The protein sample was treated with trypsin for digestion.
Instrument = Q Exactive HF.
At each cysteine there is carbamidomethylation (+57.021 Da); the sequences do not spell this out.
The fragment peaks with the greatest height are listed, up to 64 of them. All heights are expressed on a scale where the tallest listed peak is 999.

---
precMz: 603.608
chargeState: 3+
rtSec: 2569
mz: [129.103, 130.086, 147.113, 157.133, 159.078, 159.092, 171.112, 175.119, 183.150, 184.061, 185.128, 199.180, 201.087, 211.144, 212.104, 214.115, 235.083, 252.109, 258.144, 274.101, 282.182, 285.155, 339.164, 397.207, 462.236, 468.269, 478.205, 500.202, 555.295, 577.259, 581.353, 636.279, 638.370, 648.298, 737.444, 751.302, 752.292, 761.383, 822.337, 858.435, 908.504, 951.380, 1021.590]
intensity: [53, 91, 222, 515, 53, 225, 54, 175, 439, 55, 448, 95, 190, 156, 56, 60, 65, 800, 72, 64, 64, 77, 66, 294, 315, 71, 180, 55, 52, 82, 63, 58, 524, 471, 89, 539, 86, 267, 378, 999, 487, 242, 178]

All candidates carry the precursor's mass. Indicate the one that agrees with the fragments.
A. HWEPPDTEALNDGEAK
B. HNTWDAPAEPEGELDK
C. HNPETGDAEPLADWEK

C (HNPETGDAEPLADWEK). b and y ions with a match: 1 for A, 3 for B and 12 for C.

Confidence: very strong
Annotated peaks: 129.103: y1-H2O, 130.086: y1-NH3, 147.113: y1, 157.133: LA-CO internal, 159.078: TG internal, 159.092: Imm-W, 183.150: PL-CO internal, 185.128: LA internal, 201.087: AE internal, 211.144: PL internal, 212.104: NP internal, 235.083: b2-NH3, 252.109: b2, 258.144: y2-H2O, 274.101: TGD internal, 282.182: PLA internal, 397.207: PLAD internal, 462.236: y3, 478.205: b4, 500.202: PETGD internal, 577.259: y4, 636.279: b6, 648.298: y5, 751.302: b7, 761.383: y6, 822.337: b8, 858.435: y7, 951.380: b9